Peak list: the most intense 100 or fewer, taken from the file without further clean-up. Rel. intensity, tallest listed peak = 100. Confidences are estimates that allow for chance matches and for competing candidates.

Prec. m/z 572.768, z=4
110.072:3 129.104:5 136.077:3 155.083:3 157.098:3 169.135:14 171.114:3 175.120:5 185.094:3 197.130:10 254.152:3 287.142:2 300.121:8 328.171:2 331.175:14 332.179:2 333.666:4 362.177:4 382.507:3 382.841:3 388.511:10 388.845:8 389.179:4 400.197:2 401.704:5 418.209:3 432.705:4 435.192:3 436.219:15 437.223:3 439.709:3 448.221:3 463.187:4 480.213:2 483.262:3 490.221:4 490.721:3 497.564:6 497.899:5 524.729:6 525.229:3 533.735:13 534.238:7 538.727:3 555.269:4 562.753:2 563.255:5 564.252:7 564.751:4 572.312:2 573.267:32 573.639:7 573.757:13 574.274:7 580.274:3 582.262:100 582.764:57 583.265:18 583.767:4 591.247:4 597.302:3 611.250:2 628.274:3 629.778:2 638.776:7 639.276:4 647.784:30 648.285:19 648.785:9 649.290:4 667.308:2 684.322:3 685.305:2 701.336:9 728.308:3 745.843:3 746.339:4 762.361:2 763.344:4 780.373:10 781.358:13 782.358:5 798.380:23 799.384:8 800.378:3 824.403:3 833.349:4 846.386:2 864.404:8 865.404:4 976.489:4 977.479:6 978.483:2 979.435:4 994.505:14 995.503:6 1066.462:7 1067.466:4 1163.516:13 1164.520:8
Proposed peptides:
1. LGPSGANSGGPVMPSDYQHSSSR: 99%
Modified residues: none
Formula: C94H146N30O35S
Theoretical neutral mass: 2287.0288 Da
Bond coverage: 13 of 22
Protein match: Cyclin-dependent kinase 19 (CDK19, Q9BWU1)
Species: Homo sapiens
Observed mass: 2287.043 Da
Annotated peaks: 582.26 y10²⁺, 582.76 y10²⁺ iso1, 647.78 y11²⁺, 798.38 b10, 648.29 y11²⁺ iso1, 583.27 y10²⁺ iso2, 436.22 y4, 994.51 b12, 169.14 int(PV-CO), 331.18 y3-H2O, 533.74 y9²⁺, 781.36 b10-NH3, 1163.52 y10, 780.37 b10-H2O, 197.13 int(PV), 388.51 y10³⁺, 701.34 y6, 648.79 y11²⁺ iso2, 1164.52 y10 iso1, 799.38 b10 iso1, 300.12 int(PSD), 864.40 y7, 388.85 y10³⁺ iso1, 638.78 y11-H2O²⁺, 1066.46 y9, 534.24 y9²⁺ iso1, 977.48 b12-NH3, 995.50 b12 iso1, 524.73 y9-H2O²⁺, 497.56 y13³⁺, 497.90 y13³⁺ iso1, 782.36 b10-NH3 iso1, 175.12 y1, 1067.47 y9 iso1, 979.44 y8, 583.77 y10²⁺ iso3, 649.29 y11²⁺ iso3, 432.71 y7²⁺, 490.22 y8²⁺, 639.28 y11-H2O²⁺ iso1, 976.49 b12-H2O, 591.25 int(PSDYQ), 746.34 y13²⁺ iso1, 463.19 int(PSDY), 389.18 y10³⁺ iso2, 555.27 y5-H2O, 865.40 y7 iso1, 185.09 int(PS), 483.26 b6, 525.23 y9-H2O²⁺ iso1, 728.31 int(PSDYQH), 155.08 int(GP), 254.15 int(GPV), 136.08 imm(Y), 157.10 int(PS-CO), 745.84 y13²⁺, 580.27 b7-NH3, 171.11 b2, 418.21 y4-H2O, 437.22 y4 iso1, 110.07 imm(H), 597.30 b7, 490.72 y8²⁺ iso1, 332.18 y3-H2O iso1, 287.14 y5²⁺, 846.39 y16²⁺, 328.17 int(PVM), 978.48 b12-NH3 iso1, 667.31 b8-NH3

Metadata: The sample was sourced from Homo sapiens. Digestion protease: trypsin. Tandem mass spectra were obtained by HCD.